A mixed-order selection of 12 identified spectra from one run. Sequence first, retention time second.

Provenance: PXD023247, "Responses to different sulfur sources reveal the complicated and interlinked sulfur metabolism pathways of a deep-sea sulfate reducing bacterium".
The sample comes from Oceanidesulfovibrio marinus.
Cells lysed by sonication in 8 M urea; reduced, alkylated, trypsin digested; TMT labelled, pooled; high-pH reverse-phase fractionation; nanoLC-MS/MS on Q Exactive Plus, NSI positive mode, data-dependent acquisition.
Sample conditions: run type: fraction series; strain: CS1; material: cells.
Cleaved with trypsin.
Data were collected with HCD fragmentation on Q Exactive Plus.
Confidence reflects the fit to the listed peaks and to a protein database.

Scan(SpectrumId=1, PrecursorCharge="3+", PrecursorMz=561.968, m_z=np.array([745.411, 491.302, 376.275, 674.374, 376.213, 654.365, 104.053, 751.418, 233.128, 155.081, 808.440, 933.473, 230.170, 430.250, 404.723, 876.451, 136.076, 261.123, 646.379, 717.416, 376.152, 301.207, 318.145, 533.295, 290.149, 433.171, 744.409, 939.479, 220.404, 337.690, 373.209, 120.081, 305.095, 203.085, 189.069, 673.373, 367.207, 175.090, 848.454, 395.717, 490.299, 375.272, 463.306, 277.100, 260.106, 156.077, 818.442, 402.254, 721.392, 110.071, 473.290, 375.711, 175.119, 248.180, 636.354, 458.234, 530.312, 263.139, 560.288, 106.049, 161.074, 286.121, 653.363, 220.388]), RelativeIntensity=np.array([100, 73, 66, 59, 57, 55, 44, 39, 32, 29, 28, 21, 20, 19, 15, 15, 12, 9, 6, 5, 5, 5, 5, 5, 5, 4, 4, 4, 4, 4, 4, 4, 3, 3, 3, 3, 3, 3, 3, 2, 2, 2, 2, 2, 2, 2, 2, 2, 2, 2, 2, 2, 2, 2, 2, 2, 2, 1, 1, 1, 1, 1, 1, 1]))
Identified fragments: y(1) = 376.275, y(2) = 491.302, y(3) = 654.365, y(4) = 751.418, y(4)++ = 376.213, y(5) = 808.440, y(5)++ = 404.723, y(6) = 939.479, b(1) = 301.207, b(2) = 430.250, b(4) = 674.374, b(5) = 745.411, b(6) = 876.451, b(7) = 933.473, y(2)-H2O = 473.290, y(3)-H2O = 636.354, y(4)-H2O++ = 367.207, y(5)-H2O++ = 395.717, a(2) = 402.254, a(3) = 533.295, a(4) = 646.379, a(5) = 717.416, a(6) = 848.454, int. GP = 155.081, int. MG-CO = 161.074, int. AM-CO = 175.090, int. MG = 189.069, int. AM = 203.085, int. PY-CO = 233.128, int. AMG = 260.106, int. PY = 261.123, int. MGP = 286.121, int. GPY = 318.145, int. PYD = 376.152, int. GPYD = 433.171, imm M = 104.053, imm Y = 136.076, tag ion = 230.170
Candidate: [+229.1629]-AEMLAMGPYDK[+229.1629] - 0.99
RT (min): 40.5

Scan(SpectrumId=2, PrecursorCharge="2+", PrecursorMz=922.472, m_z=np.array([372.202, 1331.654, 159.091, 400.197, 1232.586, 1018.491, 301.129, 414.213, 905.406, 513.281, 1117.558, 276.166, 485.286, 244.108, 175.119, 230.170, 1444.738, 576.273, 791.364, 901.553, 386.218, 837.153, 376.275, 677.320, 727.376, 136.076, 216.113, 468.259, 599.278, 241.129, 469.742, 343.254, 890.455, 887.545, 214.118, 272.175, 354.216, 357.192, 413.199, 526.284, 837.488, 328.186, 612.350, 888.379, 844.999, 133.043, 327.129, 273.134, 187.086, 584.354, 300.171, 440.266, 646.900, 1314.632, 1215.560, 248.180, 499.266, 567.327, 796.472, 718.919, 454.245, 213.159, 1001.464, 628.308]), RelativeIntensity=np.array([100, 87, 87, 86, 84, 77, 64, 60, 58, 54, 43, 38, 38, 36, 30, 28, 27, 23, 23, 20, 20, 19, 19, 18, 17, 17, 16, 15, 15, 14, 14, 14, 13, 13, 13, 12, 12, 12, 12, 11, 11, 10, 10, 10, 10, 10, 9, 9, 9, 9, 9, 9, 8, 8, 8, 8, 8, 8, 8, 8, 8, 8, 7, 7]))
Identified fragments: y(1) = 175.119, y(2) = 276.166, y(5) = 576.273, y(6) = 677.320, y(7) = 791.364, y(8) = 905.406, y(9) = 1018.491, y(10) = 1117.558, y(11) = 1232.586, y(12) = 1331.654, y(13) = 1444.738, b(3) = 214.118, b(4) = 400.197, b(5) = 513.281, b(6) = 612.350, b(7) = 727.376, y(8)-NH3 = 888.379, y(9)-NH3 = 1001.464, y(11)-NH3 = 1215.560, y(12)-NH3 = 1314.632, a(4) = 372.202, a(5) = 485.286, a(6) = 584.354, int. IV = 213.159, int. GW-CO = 216.113, int. GW = 244.108, int. WI-CO = 272.175, int. WI = 300.171, int. GGW = 301.129, int. IVD = 328.186, int. GWI = 357.192, int. GGWI = 414.213, imm W = 159.091
Candidate: VGGWIVDVLNNTGNETR - 0.99
RT (min): 47.0

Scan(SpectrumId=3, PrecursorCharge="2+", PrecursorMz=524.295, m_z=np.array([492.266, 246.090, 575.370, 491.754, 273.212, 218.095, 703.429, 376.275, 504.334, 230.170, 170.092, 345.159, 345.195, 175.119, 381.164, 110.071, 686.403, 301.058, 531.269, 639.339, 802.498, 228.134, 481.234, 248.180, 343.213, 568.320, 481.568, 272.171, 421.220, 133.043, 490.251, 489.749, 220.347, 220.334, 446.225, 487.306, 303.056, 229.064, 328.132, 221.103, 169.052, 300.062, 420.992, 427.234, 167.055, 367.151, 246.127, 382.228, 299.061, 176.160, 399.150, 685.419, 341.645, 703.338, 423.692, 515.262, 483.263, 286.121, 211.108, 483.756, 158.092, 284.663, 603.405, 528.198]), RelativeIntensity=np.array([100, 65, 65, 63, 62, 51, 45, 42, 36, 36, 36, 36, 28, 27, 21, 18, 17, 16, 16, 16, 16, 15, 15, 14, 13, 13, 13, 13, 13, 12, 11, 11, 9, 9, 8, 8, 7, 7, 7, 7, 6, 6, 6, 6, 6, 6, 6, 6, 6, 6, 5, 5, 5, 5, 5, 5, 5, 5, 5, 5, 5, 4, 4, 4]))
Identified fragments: y(1) = 376.275, y(2) = 504.334, y(3) = 575.370, y(4) = 703.429, y(5) = 802.498, b(2) = 246.090, b(3) = 345.159, y(2)-NH3 = 487.306, y(4)-H2O = 685.419, y(4)-NH3 = 686.403, b(2)-NH3 = 229.064, b(3)-NH3 = 328.132, a(2) = 218.095, tag ion = 230.170
Candidate: NMVQAQK[+229.1629] - 0.99
RT (min): 10.9

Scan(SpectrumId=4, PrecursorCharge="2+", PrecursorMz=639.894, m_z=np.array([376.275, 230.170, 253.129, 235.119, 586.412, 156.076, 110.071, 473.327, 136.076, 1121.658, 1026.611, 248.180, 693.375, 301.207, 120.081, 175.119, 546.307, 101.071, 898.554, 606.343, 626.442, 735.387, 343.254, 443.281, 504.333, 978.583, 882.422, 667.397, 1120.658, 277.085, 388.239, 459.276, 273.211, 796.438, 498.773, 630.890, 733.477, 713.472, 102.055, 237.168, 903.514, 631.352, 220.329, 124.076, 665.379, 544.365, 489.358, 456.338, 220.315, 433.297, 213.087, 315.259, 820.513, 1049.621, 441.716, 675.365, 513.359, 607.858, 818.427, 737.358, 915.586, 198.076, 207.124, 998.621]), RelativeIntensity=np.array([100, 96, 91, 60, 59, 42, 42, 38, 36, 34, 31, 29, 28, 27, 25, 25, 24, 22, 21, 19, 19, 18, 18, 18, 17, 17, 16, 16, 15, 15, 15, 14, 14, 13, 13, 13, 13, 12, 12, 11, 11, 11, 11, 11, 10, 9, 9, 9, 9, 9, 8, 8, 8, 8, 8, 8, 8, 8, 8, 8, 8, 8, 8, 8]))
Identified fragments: y(1) = 376.275, y(2) = 489.358, y(3) = 586.412, y(4) = 733.477, y(5) = 820.513, y(7) = 978.583, b(1) = 301.207, b(2) = 388.239, b(3) = 459.276, b(4) = 546.307, b(5) = 693.375, b(7) = 903.514, b(5)-H2O = 675.365, a(1) = 273.211, a(5) = 665.379, p-H2O++ = 630.890, imm F = 120.081, tag ion = 230.170
Candidate: [+229.1629]-ASASFPIK[+229.1629] - 0.99
RT (min): 34.0

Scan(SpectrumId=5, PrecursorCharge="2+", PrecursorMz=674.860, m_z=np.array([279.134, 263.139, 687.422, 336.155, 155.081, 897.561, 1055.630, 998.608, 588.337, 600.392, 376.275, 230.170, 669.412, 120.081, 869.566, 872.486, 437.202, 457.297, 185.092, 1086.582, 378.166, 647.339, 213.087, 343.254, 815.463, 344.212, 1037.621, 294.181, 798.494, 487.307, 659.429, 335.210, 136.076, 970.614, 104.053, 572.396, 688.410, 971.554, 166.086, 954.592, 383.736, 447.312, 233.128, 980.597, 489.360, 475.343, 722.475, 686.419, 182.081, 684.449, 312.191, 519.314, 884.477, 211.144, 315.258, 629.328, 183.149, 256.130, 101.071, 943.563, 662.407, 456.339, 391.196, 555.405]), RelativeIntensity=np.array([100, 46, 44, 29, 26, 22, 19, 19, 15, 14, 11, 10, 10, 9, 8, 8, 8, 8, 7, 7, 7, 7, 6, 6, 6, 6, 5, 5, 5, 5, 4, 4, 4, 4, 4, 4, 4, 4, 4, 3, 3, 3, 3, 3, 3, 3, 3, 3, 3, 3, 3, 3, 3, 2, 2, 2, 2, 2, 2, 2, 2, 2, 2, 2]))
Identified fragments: y(1) = 166.086, y(2) = 263.139, y(3) = 378.166, b(1) = 344.212, b(2) = 457.297, b(3) = 588.337, b(5) = 815.463, b(6) = 872.486, b(7) = 971.554, b(8) = 1086.582, a(7) = 943.563, imm Q = 101.071, imm M = 104.053, imm F = 120.081, tag ion = 230.170
Candidate: [+229.1629]-NLMVQGVDPF - 0.99
RT (min): 51.9

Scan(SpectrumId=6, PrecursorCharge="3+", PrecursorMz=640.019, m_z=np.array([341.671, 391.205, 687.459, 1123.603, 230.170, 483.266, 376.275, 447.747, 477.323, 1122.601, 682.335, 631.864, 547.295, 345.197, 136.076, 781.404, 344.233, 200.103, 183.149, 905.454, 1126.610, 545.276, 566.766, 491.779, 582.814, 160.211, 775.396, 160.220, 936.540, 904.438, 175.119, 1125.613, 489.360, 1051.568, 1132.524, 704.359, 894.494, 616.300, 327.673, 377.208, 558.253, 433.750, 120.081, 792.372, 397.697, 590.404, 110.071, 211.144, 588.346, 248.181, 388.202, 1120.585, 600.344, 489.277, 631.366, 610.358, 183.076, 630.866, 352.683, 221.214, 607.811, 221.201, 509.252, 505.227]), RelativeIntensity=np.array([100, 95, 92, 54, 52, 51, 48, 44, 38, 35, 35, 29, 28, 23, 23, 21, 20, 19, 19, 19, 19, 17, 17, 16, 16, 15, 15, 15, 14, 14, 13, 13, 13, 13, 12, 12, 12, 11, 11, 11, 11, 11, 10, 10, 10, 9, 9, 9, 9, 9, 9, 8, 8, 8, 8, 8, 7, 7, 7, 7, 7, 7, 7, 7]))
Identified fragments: y(1) = 376.275, y(2) = 477.323, y(3) = 590.404, y(4) = 687.459, y(4)++ = 344.233, b(4) = 704.359, b(5) = 775.396, b(6) = 904.438, b(8) = 1132.524, tag ion = 230.170
Candidate: [+229.1629]-VSC[+57.0215]QAENNVPITK[+229.1629] - 0.99
RT (min): 27.2

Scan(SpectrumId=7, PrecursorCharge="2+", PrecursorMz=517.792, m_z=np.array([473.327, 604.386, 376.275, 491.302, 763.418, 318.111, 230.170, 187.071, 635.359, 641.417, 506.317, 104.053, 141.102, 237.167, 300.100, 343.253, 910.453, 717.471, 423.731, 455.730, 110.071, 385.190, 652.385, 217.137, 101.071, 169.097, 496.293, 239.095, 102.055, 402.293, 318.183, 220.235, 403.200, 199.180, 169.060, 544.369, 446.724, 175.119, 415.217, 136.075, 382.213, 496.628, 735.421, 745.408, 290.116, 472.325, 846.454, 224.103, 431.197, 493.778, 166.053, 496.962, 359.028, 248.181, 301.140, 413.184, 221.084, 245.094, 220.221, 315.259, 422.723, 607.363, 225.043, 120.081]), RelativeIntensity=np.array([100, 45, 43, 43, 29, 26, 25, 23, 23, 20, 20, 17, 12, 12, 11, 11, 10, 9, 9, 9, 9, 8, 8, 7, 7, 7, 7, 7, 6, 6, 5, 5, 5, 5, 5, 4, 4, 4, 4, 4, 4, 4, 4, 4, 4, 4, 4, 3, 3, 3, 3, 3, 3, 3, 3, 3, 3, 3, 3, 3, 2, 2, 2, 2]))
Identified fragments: y(1) = 376.275, y(2) = 491.302, y(3) = 604.386, y(4) = 717.471, b(2) = 187.071, b(3) = 318.111, b(4) = 431.197, b(2)-H2O = 169.060, b(3)-H2O = 300.100, b(4)-H2O = 413.184, a(1) = 102.055, a(3) = 290.116, a(4) = 403.200, imm M = 104.053, tag ion = 230.170
Candidate: EGMIIDK[+229.1629] - 0.98
RT (min): 25.4

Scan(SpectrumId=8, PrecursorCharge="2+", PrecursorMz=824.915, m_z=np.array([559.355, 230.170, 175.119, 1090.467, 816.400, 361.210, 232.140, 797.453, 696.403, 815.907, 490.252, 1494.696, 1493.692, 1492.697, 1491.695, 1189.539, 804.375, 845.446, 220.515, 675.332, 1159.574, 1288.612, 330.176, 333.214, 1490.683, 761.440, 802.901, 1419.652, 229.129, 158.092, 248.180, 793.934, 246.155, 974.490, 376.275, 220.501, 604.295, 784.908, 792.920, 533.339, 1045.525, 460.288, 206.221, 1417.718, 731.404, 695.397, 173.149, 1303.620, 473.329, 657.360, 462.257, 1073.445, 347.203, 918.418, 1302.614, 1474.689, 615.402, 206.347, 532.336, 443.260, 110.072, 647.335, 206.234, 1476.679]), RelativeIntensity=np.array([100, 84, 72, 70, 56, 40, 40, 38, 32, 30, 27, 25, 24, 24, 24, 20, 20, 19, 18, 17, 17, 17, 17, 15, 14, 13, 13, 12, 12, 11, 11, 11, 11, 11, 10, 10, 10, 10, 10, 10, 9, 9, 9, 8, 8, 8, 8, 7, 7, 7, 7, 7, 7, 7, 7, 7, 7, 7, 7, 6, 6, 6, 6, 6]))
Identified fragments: y(1) = 175.119, y(2) = 246.155, y(3) = 347.203, y(4) = 460.288, y(5) = 559.355, y(7) = 731.404, y(8) = 845.446, y(9) = 974.490, y(10) = 1045.525, y(11) = 1159.574, y(12) = 1288.612, b(1) = 361.210, b(2) = 490.252, b(3) = 604.295, b(4) = 675.332, b(5) = 804.375, b(6) = 918.418, b(8) = 1090.467, b(9) = 1189.539, b(10) = 1302.614, b(12) = 1474.689, y(1)-NH3 = 158.092, y(2)-NH3 = 229.129, y(3)-NH3 = 330.176, y(4)-NH3 = 443.260, y(6)-NH3 = 657.360, b(8)-NH3 = 1073.445, a(1) = 333.214, a(2) = 462.257, a(4) = 647.335, p-H2O++ = 815.907, p-NH3++ = 816.400, tag ion = 230.170, b(10) iso1 = 1303.620
Candidate: [+229.1629]-MENAENGDVLTAR - 0.99
RT (min): 24.0

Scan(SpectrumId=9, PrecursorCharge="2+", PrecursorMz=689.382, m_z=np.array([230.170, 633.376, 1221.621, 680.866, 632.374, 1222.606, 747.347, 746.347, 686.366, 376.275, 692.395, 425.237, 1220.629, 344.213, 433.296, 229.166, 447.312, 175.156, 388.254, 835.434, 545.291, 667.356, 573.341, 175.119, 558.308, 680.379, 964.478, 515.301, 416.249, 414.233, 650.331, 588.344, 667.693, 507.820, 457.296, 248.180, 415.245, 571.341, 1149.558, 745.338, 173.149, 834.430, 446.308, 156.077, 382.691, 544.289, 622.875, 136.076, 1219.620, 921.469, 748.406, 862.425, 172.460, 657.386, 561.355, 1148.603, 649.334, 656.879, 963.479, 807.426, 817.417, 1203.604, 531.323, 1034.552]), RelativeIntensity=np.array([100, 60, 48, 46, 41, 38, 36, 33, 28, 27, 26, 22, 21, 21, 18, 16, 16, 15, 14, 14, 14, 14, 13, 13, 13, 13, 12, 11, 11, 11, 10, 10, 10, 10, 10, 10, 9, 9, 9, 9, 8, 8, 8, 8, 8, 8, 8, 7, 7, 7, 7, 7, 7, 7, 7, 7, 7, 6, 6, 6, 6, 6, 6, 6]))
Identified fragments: y(1) = 376.275, y(2) = 433.296, y(3) = 561.355, y(4) = 692.395, y(5) = 807.426, y(6) = 921.469, y(7) = 1034.552, b(1) = 344.213, b(2) = 457.296, b(3) = 571.341, b(4) = 686.366, p-H2O++ = 680.379, p-NH3++ = 680.866, tag ion = 230.170
Candidate: [+229.1629]-NLNN[+0.9840]MQGK[+229.1629] - 0.99
RT (min): 22.1

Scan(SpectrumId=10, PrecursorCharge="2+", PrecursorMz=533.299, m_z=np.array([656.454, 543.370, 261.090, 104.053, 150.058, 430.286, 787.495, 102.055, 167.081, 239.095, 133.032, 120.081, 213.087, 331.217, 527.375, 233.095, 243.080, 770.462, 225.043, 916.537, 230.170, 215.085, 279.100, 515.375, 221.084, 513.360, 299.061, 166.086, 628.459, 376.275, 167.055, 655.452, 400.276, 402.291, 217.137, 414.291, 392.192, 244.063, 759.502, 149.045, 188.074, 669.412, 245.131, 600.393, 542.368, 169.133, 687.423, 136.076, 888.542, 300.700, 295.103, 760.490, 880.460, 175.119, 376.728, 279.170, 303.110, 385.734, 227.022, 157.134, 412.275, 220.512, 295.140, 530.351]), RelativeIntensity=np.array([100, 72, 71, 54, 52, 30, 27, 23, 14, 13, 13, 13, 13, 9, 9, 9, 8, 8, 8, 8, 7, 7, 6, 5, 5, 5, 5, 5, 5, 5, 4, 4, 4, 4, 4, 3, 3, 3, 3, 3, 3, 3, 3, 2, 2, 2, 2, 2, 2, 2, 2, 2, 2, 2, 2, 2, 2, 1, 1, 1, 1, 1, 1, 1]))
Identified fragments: y(1) = 150.058, y(2) = 279.100, b(1) = 331.217, b(2) = 430.286, b(3) = 543.370, b(4) = 656.454, b(5) = 787.495, b(6) = 916.537, y(2)-H2O = 261.090, b(2)-H2O = 412.275, a(2) = 402.291, a(3) = 515.375, a(4) = 628.459, a(5) = 759.502, a(6) = 888.542, int. LM-CO = 217.137, int. LM = 245.131, imm E = 102.055, imm M = 104.053, tag ion = 230.170
Candidate: [+229.1629]-TVILMEM - 0.90; [+229.1629]-TVLIMEM - 0.05
Mass alone cannot separate the I and L versions.
RT (min): 53.8

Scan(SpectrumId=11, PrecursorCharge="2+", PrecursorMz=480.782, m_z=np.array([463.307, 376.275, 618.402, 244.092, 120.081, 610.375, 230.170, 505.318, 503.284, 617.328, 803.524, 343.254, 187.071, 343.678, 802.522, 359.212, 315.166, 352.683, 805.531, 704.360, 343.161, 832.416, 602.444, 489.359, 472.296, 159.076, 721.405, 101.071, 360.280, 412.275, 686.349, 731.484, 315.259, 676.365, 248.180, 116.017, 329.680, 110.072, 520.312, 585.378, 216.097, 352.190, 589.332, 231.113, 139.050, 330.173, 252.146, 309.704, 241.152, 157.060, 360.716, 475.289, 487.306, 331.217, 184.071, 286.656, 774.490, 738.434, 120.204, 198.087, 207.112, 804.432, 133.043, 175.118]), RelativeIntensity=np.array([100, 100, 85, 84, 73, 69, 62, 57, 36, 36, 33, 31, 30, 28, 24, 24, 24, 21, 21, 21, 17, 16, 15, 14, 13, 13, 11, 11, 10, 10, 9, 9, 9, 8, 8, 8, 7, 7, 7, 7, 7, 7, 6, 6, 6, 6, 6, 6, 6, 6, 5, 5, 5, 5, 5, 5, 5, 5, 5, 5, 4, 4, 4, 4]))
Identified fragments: y(1) = 376.275, y(2) = 505.318, y(3) = 618.402, y(5) = 774.490, b(2) = 187.071, b(3) = 244.092, b(4) = 343.161, y(2)-H2O = 487.306, a(2) = 159.076, a(3) = 216.097, a(4) = 315.166, tag ion = 230.170
Candidate: DAGVLEK[+229.1629] - 0.98
RT (min): 26.4

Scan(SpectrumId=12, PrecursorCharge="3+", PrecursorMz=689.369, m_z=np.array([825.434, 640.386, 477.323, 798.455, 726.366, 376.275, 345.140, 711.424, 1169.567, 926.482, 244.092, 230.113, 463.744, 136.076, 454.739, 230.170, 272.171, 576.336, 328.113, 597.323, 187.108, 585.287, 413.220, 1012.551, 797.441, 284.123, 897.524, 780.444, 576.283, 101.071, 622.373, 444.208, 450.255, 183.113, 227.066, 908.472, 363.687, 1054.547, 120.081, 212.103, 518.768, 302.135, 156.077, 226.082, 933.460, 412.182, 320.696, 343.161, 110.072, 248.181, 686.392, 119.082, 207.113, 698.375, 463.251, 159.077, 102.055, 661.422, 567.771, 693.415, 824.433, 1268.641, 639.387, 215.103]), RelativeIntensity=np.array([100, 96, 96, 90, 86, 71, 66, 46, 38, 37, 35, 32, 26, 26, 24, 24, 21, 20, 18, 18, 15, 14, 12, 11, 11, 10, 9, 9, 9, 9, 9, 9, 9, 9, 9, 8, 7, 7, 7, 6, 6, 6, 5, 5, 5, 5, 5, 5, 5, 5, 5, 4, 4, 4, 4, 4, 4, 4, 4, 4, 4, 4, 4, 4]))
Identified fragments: y(1) = 376.275, y(2) = 477.323, y(3) = 640.386, y(3)++ = 320.696, y(4) = 711.424, y(5) = 798.455, y(6) = 897.524, y(7) = 1012.551, b(2) = 450.255, b(3) = 597.323, b(4) = 726.366, b(5) = 825.434, b(6) = 926.482, b(7) = 1054.547, b(8) = 1169.567, b(9) = 1268.641, y(3)-H2O = 622.373, y(4)-H2O = 693.415, y(5)-H2O = 780.444, b(6)-H2O = 908.472, a(4) = 698.375, a(5) = 797.441, int. SA = 159.077, int. VS = 187.108, int. TQ-H2O = 212.103, int. DV = 215.103, int. TQ = 230.113, int. QD = 244.092, int. DVS-H2O = 284.123, int. DVS = 302.135, int. QDV = 343.161, int. TQD = 345.140, int. VTQD = 444.208, imm Q = 101.071, imm E = 102.055, imm F = 120.081, imm Y = 136.076, tag ion = 230.170
Candidate: [+229.1629]-GYFEVTQDVSAYTK[+229.1629] - 0.99
RT (min): 42.6